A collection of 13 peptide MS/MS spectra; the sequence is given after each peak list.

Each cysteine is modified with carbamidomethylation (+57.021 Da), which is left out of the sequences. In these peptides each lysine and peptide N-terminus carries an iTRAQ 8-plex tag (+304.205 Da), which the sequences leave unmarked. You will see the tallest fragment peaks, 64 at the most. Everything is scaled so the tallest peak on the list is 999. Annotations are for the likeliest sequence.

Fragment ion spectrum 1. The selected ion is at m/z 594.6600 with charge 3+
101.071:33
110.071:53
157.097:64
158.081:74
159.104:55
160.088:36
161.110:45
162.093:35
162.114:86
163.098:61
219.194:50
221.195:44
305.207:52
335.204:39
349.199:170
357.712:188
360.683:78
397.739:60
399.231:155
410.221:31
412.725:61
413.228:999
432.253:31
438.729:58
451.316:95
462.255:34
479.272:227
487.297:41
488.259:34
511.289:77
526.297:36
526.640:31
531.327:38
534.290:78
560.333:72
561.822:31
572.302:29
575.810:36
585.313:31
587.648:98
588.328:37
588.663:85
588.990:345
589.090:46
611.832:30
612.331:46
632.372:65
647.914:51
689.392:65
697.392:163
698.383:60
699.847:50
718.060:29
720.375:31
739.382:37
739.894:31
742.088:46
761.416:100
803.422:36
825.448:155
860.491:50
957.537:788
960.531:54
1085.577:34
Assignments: y4 (432.253), y5 (531.327), y6 (632.372), y7 (761.416), y8 (860.491), y9 (957.537), y9 2+ (479.272), y10 (1085.577), y11 2+ (611.832), b3 (560.333), b4 (697.392), b4 2+ (349.199), b5 (825.448), b5 2+ (413.228), b7 2+ (511.289), b8 2+ (575.810), y10-H2O 2+ (534.290), b12-NH3 2+ (739.382), prec-H2O 3+ (588.663), prec-NH3 3+ (588.990), immonium Q (101.071), immonium H (110.071)
Call: GPTHQPVETVSGLR (high, 99%)
Molecular formula: C70[13C]7H128N23[15N]O24

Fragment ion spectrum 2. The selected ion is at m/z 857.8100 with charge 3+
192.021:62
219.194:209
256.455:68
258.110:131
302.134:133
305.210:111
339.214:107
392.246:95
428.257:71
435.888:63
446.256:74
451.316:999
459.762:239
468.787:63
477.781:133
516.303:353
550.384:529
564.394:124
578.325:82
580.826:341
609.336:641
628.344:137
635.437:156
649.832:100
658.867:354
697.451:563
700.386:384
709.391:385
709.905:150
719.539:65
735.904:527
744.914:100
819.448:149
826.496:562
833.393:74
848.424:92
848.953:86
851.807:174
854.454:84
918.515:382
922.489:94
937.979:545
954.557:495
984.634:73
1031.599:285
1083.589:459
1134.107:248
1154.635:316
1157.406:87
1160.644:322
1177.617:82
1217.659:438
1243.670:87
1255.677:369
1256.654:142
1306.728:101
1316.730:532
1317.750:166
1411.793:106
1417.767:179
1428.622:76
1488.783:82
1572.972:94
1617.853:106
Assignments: y1 (451.316), y2 (550.384), y3 (697.451), y4 (826.496), y5 (954.557), y5 2+ (477.781), y6 (1083.589), y7 (1154.635), y8 (1255.677), y8 2+ (628.344), b1 (392.246), b5 (819.448), b6 (918.515), b7 (1031.599), b8 (1160.644), b9 (1217.659), b10 (1316.730), b11 (1417.767), b13 (1617.853), prec-H2O 3+ (851.807), internal TAE (302.134), cleaved tag (305.210)
Call: SLGQEVLEGVTAEQQ[+0.9840]FVK (fairly high, 95%)
Molecular formula: C100[13C]14H187N27[15N]2O37

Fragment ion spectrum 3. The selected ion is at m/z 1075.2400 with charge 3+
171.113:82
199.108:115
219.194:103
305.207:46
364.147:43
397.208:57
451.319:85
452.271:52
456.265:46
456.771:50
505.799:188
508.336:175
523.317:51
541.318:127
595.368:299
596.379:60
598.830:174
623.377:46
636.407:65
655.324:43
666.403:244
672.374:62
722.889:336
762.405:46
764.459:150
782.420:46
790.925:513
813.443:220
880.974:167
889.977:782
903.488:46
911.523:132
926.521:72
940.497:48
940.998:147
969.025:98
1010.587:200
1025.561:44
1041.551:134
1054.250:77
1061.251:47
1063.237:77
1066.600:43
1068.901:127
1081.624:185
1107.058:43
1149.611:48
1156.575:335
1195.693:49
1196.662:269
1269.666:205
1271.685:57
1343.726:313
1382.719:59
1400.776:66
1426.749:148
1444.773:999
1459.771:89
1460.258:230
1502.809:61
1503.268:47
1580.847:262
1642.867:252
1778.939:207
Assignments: y1 (451.319), y2 (508.336), y3 (595.368), y4 (666.403), y5 (813.443), y6 (926.521), y7 (1041.551), y8 (1156.575), y9 (1269.666), y12 (1580.847), y12 2+ (790.925), y14 (1778.939), y14 2+ (889.977), y15 2+ (940.497), y18 2+ (1107.058), b1 (452.271), b2 (523.317), b3 (636.407), b4 (764.459), b5 (911.523), b6 (1010.587), b7 (1081.624), b8 (1196.662), b9 (1343.726), b10 (1444.773), b12 (1642.867), y12-NH3 2+ (782.420), y14-H2O 2+ (880.974), b10-H2O (1426.749), prec-H2O 3+ (1068.901), internal VA (171.113), internal TP (199.108), internal DFT (364.147), internal TPTP (397.208), internal PTPTLL (623.377), internal PTLLDD (655.324), y15 2+ isotope (940.998)
Call: FALQFVADFTPTPTLLDDLM[+15.9949]ASGK selected as M+1 (high, 99%)
Molecular formula: C134[13C]14H232N32[15N]2O43S

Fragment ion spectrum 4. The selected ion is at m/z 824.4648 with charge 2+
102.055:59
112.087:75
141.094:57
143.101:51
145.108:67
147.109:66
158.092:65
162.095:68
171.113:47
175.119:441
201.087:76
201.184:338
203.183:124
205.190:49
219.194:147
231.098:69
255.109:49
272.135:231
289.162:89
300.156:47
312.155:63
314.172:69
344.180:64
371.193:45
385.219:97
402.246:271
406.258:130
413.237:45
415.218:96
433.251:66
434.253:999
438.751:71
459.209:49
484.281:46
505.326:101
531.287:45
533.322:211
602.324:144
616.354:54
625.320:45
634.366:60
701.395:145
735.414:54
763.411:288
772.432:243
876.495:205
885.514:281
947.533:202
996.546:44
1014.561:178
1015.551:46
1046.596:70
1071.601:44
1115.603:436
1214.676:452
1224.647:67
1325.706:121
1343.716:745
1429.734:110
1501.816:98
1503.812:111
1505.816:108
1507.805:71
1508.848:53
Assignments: y1 (175.119), y2 (289.162), y3 (402.246), y4 (531.287), y5 (602.324), y6 (701.395), y7 (772.432), y8 (885.514), y9 (1014.561), y10 (1115.603), y11 (1214.676), b1 (434.253), b2 (533.322), b3 (634.366), b4 (763.411), b5 (876.495), b6 (947.533), b7 (1046.596), y1-NH3 (158.092), y2-NH3 (272.135), y3-NH3 (385.219), y9-H2O (996.546), b3-H2O (616.354), a1 (406.258), a2 (505.326), a4 (735.414), internal AV (171.113), internal AQ[+0.9840] (201.087), internal TE (231.098), internal VAQ[+0.9840] (300.156), internal ELA (314.172), internal TEL (344.180), internal AVAQ[+0.9840] (371.193), internal ELAV (413.237), internal TELA (415.218), immonium E (102.055), immonium R-NH3 (112.087)
Call: EVTELAVAQ[+0.9840]LNR (high, 99%)
Molecular formula: C64[13C]7H122N19[15N]O24

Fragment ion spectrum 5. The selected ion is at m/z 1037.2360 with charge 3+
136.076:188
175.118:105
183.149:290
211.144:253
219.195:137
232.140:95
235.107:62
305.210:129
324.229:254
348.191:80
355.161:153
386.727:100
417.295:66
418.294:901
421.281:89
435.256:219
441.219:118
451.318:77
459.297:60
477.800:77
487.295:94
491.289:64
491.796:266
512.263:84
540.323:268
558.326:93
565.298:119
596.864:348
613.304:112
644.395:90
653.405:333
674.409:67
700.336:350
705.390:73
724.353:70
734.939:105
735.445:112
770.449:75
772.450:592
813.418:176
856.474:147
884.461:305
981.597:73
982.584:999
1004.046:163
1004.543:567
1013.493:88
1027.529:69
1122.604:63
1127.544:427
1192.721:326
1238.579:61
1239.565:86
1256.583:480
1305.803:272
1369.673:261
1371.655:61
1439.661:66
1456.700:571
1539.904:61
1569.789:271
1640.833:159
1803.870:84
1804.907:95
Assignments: y1 (175.118), y3 (441.219), y4 (512.263), y5 (613.304), y6 (700.336), y7 (813.418), y8 (884.461), y9 (1013.493), y10 (1127.544), y11 (1256.583), y12 (1369.673), y13 (1456.700), y14 (1569.789), y15 (1640.833), y16 (1803.870), b1 (418.294), b3 (644.395), b4 (772.450), b6 (982.584), b8 (1192.721), b9 (1305.803), b11 (1539.904), y11-H2O (1238.579), y11-NH3 (1239.565), y13-NH3 (1439.661), internal PL-CO (183.149), internal PL (211.144), internal YA (235.107), internal LPL (324.229), internal LYA (348.191), internal PEQ (355.161), internal PLPL (421.281), internal PLLYA (558.326), internal PEQPL (565.298), immonium Y (136.076), cleaved tag (305.210)
Call: LPEQPLPLLYALSLENEALSTAHER selected as M+1 (high, 99%)
Molecular formula: C133[13C]7H226N35[15N]O43

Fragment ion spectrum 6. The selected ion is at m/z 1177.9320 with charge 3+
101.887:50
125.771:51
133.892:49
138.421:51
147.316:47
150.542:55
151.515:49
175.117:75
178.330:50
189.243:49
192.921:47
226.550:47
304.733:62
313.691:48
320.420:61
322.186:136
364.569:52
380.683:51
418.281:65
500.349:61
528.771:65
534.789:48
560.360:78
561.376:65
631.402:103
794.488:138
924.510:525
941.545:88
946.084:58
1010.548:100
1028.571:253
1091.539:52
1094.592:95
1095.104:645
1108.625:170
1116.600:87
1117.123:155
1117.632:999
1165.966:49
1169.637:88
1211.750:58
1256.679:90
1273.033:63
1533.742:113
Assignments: y1 (175.117), y4 (500.349), y8 (924.510), y11 (1256.679), y13 (1533.742), b3 (560.360), b4 (631.402), b6 (941.545), b7 (1028.571), b7-H2O (1010.548)
Call: ALAAYFSPPEGGDFGTLNYFANPPDDLVLR (fairly high, 90%)
Molecular formula: C157[13C]7H239N38[15N]O48

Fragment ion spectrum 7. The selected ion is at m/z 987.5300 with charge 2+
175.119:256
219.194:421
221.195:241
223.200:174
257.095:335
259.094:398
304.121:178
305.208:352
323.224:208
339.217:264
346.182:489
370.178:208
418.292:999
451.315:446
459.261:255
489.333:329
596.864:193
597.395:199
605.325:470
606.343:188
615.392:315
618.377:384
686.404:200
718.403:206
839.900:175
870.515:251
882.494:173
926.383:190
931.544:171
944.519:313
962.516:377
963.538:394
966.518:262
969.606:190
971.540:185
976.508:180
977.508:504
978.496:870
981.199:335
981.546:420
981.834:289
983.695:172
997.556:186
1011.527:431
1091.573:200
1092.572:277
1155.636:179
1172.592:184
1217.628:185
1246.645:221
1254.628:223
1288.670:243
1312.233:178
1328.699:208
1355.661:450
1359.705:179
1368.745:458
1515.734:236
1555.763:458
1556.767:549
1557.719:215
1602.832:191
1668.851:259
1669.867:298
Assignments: y1 (175.119), y4 (605.325), y5 (718.403), y7 (962.516), y8 (1091.573), y9 (1254.628), y10 (1355.661), y12 (1555.763), b1 (418.292), b2 (489.333), b3 (618.377), b5 (882.494), b6 (1011.527), b9 (1368.745), prec-NH3 2+ (978.496), y8 isotope (1092.572), y12 isotope (1556.767)
Call: LAETYEPFLPWFR selected as M+1 (high, 99%)
Molecular formula: C90[13C]7H137N20[15N]O23

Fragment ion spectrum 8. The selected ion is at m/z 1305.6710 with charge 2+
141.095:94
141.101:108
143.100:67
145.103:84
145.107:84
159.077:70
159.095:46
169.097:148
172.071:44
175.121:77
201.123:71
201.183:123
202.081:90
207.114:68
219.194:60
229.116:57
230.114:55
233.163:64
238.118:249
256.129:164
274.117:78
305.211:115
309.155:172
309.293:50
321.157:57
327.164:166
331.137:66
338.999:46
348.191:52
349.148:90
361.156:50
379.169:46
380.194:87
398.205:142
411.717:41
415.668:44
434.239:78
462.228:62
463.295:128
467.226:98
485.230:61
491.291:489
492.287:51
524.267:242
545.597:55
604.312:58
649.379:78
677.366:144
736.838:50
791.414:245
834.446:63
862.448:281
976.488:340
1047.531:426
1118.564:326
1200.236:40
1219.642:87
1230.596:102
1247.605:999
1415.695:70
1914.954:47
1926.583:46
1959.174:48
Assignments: b1 (491.291), b2 (677.366), b3 (791.414), b4 (862.448), b5 (976.488), b6 (1047.531), b7 (1118.564), b8 (1247.605), b10 (1415.695), y21-H2O (1914.954), b8-NH3 (1230.596), a1 (463.295), a2 (649.379), internal PA-CO (141.101), internal AS (159.077), internal PA (169.097), internal LS (201.123), internal GGS (202.081), internal ASA (230.114), internal PAS-H2O (238.118), internal PAS (256.129), internal PASA (327.164), internal SFL (348.191), internal GGSF (349.148), internal PASAA (398.205), internal PASAAS (485.230), cleaved tag (305.211)
Call: WWNANAAEPASAASVLGGSFLSV selected as M+1 (fairly high, 90%)
Molecular formula: C112[13C]7H177N30[15N]O35

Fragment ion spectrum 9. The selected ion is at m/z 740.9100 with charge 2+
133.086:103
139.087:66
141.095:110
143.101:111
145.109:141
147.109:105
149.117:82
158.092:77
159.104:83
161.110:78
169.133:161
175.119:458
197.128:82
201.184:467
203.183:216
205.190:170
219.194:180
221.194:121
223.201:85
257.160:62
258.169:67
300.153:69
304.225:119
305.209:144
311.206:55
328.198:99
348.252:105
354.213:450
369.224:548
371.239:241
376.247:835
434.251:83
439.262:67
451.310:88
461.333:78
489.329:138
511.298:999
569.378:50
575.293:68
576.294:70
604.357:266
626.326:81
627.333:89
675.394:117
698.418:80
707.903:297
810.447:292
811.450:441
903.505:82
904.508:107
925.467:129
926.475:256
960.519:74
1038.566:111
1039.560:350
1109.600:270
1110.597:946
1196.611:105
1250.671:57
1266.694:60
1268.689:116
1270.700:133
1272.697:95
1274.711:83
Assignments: y1 (175.119), y3 (371.239), y5 (575.293), b1 (376.247), b2 (489.329), b3 (604.357), b4 (675.394), b6 (903.505), b7 (960.519), y1-NH3 (158.092), y2-NH3 (257.160), y3-NH3 (354.213), y5-CH4SO (511.298), y6-CH4SO (626.326), y8-CH4SO (810.447), y9-CH4SO (925.467), a1 (348.252), a2 (461.333), internal IDA (300.153), cleaved tag (305.209), y5 isotope (576.294), y6-CH4SO isotope (627.333), y8-CH4SO isotope (811.450), b6 isotope (904.508), y9-CH4SO isotope (926.475)
Call: AIDALDGM[+15.9949]PVR selected as M+3 (high, 99%)
Molecular formula: C56[13C]7H108N17[15N]O20S

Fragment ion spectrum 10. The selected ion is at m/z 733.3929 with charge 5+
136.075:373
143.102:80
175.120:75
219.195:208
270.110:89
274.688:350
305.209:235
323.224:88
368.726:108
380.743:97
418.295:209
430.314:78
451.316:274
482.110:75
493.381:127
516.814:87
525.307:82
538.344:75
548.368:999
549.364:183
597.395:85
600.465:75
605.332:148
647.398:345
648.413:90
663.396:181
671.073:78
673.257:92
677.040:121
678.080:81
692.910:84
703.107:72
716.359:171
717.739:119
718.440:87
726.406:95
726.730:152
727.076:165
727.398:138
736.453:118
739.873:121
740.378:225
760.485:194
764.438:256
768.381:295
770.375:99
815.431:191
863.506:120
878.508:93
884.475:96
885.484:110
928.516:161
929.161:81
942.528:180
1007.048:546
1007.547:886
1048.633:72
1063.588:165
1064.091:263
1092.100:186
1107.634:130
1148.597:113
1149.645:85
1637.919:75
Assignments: y1 (451.316), y2 (548.368), y2 2+ (274.688), y3 (663.396), y4 (764.438), y5 (863.506), y11 2+ (739.873), y12 2+ (768.381), b1 (418.295), b4 (647.398), b5 (760.485), b16 2+ (942.528), b17 2+ (1007.048), b18 2+ (1063.588), b19 2+ (1092.100), cleaved tag (305.209), y11 2+ isotope (740.378), b17 2+ isotope (1007.547), b18 2+ isotope (1064.091)
Call: LASALTSGLFAHPIAEEIGPDANAM[+15.9949]VTDPK selected as M+2 (fairly high, 85%)
Molecular formula: C148[13C]14H262N40[15N]2O51S

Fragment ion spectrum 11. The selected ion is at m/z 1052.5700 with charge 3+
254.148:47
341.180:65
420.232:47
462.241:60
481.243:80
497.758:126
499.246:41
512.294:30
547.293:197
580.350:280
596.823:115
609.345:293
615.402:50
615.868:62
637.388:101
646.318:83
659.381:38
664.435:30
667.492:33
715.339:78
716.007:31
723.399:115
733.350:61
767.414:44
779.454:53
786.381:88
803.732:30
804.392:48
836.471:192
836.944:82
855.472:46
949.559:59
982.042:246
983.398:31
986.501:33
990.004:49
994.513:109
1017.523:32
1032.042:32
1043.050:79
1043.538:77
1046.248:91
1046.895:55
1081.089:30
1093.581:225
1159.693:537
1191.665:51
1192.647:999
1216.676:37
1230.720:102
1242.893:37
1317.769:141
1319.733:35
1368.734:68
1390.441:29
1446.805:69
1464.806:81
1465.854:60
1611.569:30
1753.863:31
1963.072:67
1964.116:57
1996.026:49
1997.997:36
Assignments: y4 (512.294), y5 (609.345), y7 (779.454), y8 (836.471), y9 (949.559), y11 (1159.693), y11 2+ (580.350), y12 (1230.720), y12 2+ (615.868), y13 (1317.769), y13 2+ (659.381), y17 2+ (855.472), y20 (1963.072), y20 2+ (982.042), y25 2+ (1216.676), b1 (420.232), b4 (723.399), b7 (994.513), b8 (1093.581), b9 (1192.647), b18 (1996.026), y14-H2O (1446.805), prec-H2O 3+ (1046.248), internal VPG (254.148), internal PGVS (341.180)
Call: DFGVEAAVVPGVSSAFSAPLLGGIPVTHR selected as M+1 (high, 99%)
Molecular formula: C137[13C]7H228N37[15N]O41

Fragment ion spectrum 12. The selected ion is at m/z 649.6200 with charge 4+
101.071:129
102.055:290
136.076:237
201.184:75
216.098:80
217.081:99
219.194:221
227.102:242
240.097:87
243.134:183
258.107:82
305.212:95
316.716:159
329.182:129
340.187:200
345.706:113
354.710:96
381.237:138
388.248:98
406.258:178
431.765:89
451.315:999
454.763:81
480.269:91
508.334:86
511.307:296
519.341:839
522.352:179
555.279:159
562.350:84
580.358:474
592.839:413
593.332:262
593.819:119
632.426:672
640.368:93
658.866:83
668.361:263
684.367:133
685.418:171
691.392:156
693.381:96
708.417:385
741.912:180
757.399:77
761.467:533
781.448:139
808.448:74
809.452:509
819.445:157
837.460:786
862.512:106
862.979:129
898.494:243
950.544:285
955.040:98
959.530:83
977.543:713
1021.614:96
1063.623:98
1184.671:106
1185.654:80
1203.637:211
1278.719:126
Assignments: y1 (451.315), y2 (580.358), y3 (708.417), y3 2+ (354.710), y4 (837.460), y5 (950.544), y6 (1063.623), y8 (1278.719), y11 2+ (809.452), b1 (406.258), b2 (519.341), b3 (632.426), b4 (761.467), b5 (862.512), b6 (977.543), b8 (1203.637), y2-H2O (562.350), y3-NH3 (691.392), y3-H2O 2+ (345.706), y4-H2O (819.445), b6-H2O (959.530), internal SQ (216.098), internal TD (217.081), internal PE (227.102), internal EQ-H2O (240.097), internal LE (243.134), internal EQ (258.107), internal LSQ (329.182), internal PEL (340.187), internal PELSQ (555.279), internal PELSQL (668.361), immonium Q (101.071), immonium E (102.055), cleaved tag (305.212)
Call: TLLETDPELSQLIEQEK selected as M+1 (high, 99%)
Molecular formula: C100[13C]14H192N26[15N]2O39

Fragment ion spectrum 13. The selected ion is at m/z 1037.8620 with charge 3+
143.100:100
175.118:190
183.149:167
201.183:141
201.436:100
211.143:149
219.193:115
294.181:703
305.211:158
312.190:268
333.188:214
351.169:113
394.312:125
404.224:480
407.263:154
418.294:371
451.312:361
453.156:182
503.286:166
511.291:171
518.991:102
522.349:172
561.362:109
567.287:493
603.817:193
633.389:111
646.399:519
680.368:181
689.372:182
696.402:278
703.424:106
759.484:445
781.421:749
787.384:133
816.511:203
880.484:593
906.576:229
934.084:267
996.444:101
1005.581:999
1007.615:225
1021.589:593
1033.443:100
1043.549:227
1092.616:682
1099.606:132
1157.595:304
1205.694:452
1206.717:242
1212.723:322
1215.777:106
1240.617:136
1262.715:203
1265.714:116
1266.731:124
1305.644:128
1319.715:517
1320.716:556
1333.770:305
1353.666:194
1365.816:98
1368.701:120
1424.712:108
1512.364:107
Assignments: y1 (175.118), y3 (333.188), y4 (404.224), y5 (567.287), y6 (680.368), y7 (781.421), y8 (880.484), y9 (1043.549), y10 (1157.595), b1 (418.294), b3 (646.399), b4 (759.484), b5 (906.576), b6 (1021.589), b7 (1092.616), b8 (1205.694), b9 (1262.715), b10 (1333.770), cleaved tag (305.211)
Call: LLDLFDALGATDEQM[+15.9949]NYVTLYASAR selected as M+1 (fairly high, 95%)
Molecular formula: C131[13C]7H216N33[15N]O45S

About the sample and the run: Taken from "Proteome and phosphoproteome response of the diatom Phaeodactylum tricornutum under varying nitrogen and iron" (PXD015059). Organism of origin: Phaeodactylum tricornutum. Enzyme: trypsin. Acquired on LTQ Orbitrap Velos.